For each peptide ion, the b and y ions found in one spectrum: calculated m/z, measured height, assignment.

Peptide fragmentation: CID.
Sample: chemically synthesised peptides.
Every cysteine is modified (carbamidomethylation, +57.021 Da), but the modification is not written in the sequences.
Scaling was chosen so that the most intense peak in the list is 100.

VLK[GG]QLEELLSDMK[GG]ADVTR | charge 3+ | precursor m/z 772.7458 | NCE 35
276.167 11 y2
281.153 2 y5++
348.724 3 b5++
375.235 29 y3
402.222 15 y6++
413.245 7 b6++
455.298 38 b3
467.742 30 y7++
477.766 2 b7++
490.262 39 y4
525.256 15 y8++
534.308 11 b8++
561.299 100 y5
568.772 32 y9++
583.356 12 b4
590.850 13 b9++
625.314 35 y10++
634.366 15 b10++
681.856 29 y11++
691.880 29 b11++
696.440 34 b5
746.377 43 y12++
757.400 37 b12++
803.437 42 y6
810.898 35 y13++
825.483 25 b6
867.441 32 y14++
878.469 29 b13++
913.988 11 b14++
931.470 64 y15++
934.477 26 y7
954.525 26 b7
971.501 14 b15++
1021.035 13 b16++
1049.504 37 y8
1052.539 98 y16++
1067.609 24 b8
1071.559 11 b17++
1109.081 6 y17++
1136.536 36 y9
1180.694 23 b9
1249.620 7 y10
1267.726 7 b10
1382.753 9 b11
1491.747 2 y12
1513.793 3 b12
1620.790 1 y13

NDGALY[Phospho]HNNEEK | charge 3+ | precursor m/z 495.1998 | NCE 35
230.077 16 b2
276.155 4 y2
287.099 4 b3
358.136 5 b4
385.675 2 y6++
426.158 1 b7++
471.220 4 b5
507.190 33 y7++
563.732 63 y8++
599.250 15 y9++
604.722 6 b10++
627.761 100 y10++
633.284 3 y5
669.243 2 b11++
685.275 28 y11++

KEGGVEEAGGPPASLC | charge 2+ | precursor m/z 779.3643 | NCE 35
258.145 2 b2
292.133 12 y2
315.166 1 b3
372.188 1 b4
379.165 9 y3
450.202 1 y4
471.256 12 b5
547.254 13 y5
554.767 2 b12++
590.286 5 b13++
600.299 22 b6
633.802 16 b14++
644.307 100 y6
690.344 96 b15++
701.329 33 y7
729.341 43 b7
758.350 62 y8
800.378 59 b8
829.387 37 y9
857.400 39 b9
914.421 84 b10
958.430 18 y10
1011.474 16 b11
1087.472 15 y11
1108.527 4 b12
1179.564 64 b13
1186.541 1 y12
1243.562 2 y13
1266.596 43 b14
1300.584 8 y14
1379.680 50 b15

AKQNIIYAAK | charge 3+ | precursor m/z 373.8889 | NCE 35
200.139 2 b2
218.150 2 y2
226.629 8 y4++
278.166 29 b5++
283.171 10 y5++
289.187 6 y3
334.708 69 b6++
339.713 2 y6++
416.240 4 b7++
442.241 6 b4
452.250 100 y4
460.764 2 y8++
524.811 1 y9++
555.325 27 b5
565.334 42 y5
668.409 3 b6

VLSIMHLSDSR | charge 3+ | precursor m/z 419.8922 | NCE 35
213.160 9 b2
262.151 6 y2
479.742 2 y8++
498.763 2 b9++
523.258 100 y9++
577.294 2 y5
579.800 8 y10++